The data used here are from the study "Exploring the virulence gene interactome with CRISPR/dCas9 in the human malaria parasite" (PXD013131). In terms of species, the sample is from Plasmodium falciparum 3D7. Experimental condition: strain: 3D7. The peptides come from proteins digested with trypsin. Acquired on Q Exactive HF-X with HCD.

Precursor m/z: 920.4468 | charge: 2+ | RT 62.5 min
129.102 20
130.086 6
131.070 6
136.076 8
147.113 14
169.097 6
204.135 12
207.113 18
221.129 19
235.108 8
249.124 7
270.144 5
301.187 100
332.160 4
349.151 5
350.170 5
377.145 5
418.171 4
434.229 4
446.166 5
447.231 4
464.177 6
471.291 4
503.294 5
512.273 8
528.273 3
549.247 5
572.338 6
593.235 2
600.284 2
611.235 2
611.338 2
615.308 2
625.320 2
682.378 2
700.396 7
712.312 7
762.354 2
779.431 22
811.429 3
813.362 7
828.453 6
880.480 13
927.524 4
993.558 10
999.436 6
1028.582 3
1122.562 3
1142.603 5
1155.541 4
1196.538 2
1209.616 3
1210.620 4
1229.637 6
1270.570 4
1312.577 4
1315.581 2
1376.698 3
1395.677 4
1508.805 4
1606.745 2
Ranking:
#1 SFGGDFSNTVQGATGIPGK	secure
Modifications: none; Chemical formula: C80H122N22O28; Explained intensity: 55%; Protein: Uncharacterized protein (PF3D7_0730800.1, Q8IBF3); Protein positions: 176-194; Taxon: Plasmodium falciparum
What each peak is:
y1 147.113
y2 204.135
y3 301.187
y5 471.291
y6 572.338
y8 700.396
y9 828.453
y10 927.524
y11 1028.582
y12 1142.603
y13 1229.637
y14 1376.698
b2 235.108
b4 349.151
b5 464.177
b6 611.235
y1-18 129.102
y1-17 130.086
y8-18 682.378
y9-17 811.429
b5-18 446.166
b6-18 593.235
a2 207.113
internal-FGGD 377.145